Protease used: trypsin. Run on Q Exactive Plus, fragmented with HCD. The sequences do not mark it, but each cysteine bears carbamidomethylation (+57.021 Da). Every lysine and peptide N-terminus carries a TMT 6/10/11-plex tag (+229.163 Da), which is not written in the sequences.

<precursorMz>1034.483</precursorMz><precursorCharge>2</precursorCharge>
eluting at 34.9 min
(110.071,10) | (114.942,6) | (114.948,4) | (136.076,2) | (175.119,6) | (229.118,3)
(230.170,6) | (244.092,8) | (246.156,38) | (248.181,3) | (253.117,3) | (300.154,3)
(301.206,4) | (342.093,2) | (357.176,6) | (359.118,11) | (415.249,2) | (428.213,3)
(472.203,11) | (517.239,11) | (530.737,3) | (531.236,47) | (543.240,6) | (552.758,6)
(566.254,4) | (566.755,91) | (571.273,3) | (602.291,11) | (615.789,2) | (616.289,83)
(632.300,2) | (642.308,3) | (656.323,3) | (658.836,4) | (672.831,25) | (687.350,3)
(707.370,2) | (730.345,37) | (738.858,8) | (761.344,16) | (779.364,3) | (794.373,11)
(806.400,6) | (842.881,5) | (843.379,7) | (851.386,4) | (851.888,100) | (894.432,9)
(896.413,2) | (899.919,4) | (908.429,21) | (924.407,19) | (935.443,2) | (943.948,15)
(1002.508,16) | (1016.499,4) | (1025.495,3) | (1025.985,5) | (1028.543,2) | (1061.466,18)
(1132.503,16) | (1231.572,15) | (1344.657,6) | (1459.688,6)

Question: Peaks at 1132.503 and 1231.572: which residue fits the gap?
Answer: That is a gap of 99.069, so it matches valine (V) (residue mass 99.068).

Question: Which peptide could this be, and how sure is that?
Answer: {"ANCGEYHAVIDQDLAY": 0.99}

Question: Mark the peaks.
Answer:
ion	m/z
H immonium	110.071
Y immonium	136.076
internal ID	229.118
cleaved tag	230.170
internal DQ	244.092
y2	253.117
internal DLA	300.154
b1	301.206
internal IDQ	357.176
internal DQD	359.118
b2	415.249
internal QDLA	428.213
internal IDQD	472.203
b8 2+	566.755
b9 2+	616.289
b4	632.300
b10 2+	672.831
b11 2+	730.345
b5	761.344
b12 2+	794.373
b13-H2O 2+	842.881
b13-NH3 2+	843.379
b13 2+	851.888
a6	896.413
b14-NH3 2+	899.919
b14 2+	908.429
b6	924.407
b15 2+	943.948
b7	1061.466
b8	1132.503
b9	1231.572
b10	1344.657
b11	1459.688

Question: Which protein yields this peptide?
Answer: Uncharacterized protein (DQK91_03085, A0A6P1ZJE1), residues 101 to 116.

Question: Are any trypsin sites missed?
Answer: None.

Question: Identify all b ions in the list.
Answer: b1, b2, b4, b5, b6, b7, b8, b9, b10, b11, b12, b13, b14 and b15.

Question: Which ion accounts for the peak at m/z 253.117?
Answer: At m/z 253.117 the ion is y2, which denotes the last 2 residues (AY), charge 1+.